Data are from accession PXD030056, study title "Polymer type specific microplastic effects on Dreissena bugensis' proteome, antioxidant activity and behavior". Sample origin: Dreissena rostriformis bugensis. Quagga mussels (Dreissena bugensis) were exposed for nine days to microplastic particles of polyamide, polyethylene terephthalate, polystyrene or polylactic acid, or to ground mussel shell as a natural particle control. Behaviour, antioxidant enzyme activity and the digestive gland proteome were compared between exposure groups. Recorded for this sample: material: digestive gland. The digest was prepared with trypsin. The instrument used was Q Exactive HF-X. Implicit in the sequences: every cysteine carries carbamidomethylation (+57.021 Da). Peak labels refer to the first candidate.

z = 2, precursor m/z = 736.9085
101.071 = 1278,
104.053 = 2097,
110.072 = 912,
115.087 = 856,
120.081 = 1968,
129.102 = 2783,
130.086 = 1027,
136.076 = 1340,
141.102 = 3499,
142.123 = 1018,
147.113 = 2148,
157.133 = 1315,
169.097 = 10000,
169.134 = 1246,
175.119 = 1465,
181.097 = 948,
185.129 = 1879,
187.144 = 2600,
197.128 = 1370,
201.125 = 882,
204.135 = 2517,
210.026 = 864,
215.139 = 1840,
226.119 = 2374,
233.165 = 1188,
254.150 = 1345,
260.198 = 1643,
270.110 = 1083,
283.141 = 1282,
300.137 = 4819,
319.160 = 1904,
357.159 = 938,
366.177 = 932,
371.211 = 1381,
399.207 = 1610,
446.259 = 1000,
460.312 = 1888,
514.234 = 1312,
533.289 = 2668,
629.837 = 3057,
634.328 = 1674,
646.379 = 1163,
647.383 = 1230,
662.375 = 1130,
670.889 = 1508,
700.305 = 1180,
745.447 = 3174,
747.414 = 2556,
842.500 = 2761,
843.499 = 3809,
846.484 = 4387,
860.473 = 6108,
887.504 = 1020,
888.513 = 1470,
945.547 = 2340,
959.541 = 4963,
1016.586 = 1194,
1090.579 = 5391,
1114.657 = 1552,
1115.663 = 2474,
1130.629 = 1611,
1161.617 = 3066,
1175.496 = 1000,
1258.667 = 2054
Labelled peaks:
| m/z | ion |
|---|---|
| 147.113 | y1 +K |
| 260.198 | y2 +L |
| 460.312 | y4 +SI |
| 745.447 | y7 +GEV |
| 860.473 | y8 +D |
| 959.541 | y9 +V |
| 1090.579 | y10 +M |
| 1161.617 | y11 +A |
| 1258.667 | y12 +P |
| 629.837 | y12++ |
| 215.139 | b2 +LT |
| 129.102 | y1-H2O |
| 130.086 | y1-NH3 |
| 197.128 | b2-H2O |
| 187.144 | a2 |
| 300.137 | int. PAM |
| 399.207 | int. PAMV |
| 514.234 | int. PAMVD |
| 104.053 | immonium M |
Assignment: LTPAMVDGEVSILK, 0.99
PTMs: none
Chemical formula: C65H113N15O21S
Precursor mass error: +4.6 ppm
Share of listed intensity explained: 39%
Backbone bonds with an ion: 9 of 13
Precursor neutral mass: 1471.802 Da